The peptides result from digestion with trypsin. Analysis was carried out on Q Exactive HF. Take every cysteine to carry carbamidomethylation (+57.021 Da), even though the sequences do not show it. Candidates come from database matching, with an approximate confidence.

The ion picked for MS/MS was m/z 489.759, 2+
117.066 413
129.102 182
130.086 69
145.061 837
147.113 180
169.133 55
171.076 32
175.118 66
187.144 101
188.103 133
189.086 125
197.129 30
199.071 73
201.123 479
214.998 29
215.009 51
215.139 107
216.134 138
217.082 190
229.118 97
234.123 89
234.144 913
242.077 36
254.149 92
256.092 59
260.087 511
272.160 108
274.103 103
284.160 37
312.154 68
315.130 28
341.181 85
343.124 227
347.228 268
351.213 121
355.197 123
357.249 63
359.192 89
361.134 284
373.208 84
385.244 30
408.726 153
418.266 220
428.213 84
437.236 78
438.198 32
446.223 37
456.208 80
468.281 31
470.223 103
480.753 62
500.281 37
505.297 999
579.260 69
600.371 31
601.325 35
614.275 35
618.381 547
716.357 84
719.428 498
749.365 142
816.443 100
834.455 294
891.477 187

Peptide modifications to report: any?
No modification to report.

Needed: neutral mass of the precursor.
977.503 Da; that is (m/z − 1.00728) times 2.

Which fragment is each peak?
a2 117.066
y1-18 129.102
y1-17 130.086
b2 145.061
y1 147.113
internal-TL-28 187.144
internal-DT-28 189.086
internal-TL-18 197.129
internal-DT-18 199.071
internal-LS 201.123
internal-TL 215.139
y2-18 216.134
internal-DT 217.082
y2 234.144
b3-18 242.077
internal-LSA-18 254.149
internal-GDT-18 256.092
b3 260.087
internal-LSA 272.160
internal-GDT 274.103
b4-18 343.124
y3 347.228
y7-18(2+) 351.213
internal-SAIS 359.192
b4 361.134
internal-TLSA 373.208
internal-LSAI 385.244
y8-18(2+) 408.726
y4 418.266
y9-18(2+) 437.236
b5-18 456.208
prec-18(2+) 480.753
y5 505.297
y6-18 600.371
b7-18 614.275
y6 618.381
y7 719.428
y8-18 816.443
y8 834.455
y9 891.477

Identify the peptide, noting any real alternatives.
SGDTLSAISK, probability 0.99

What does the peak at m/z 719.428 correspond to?
The identity of the m/z 719.428 peak is y7: the last 7 residues (TLSAISK), charge 1+.

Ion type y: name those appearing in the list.
y1, y2, y3, y4, y5, y6, y7, y8 and y9.

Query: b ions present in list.
b2, b3 and b4.

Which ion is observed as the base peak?
What appears at m/z 505.297 is y5, namely the last 5 residues (SAISK), charge 1+.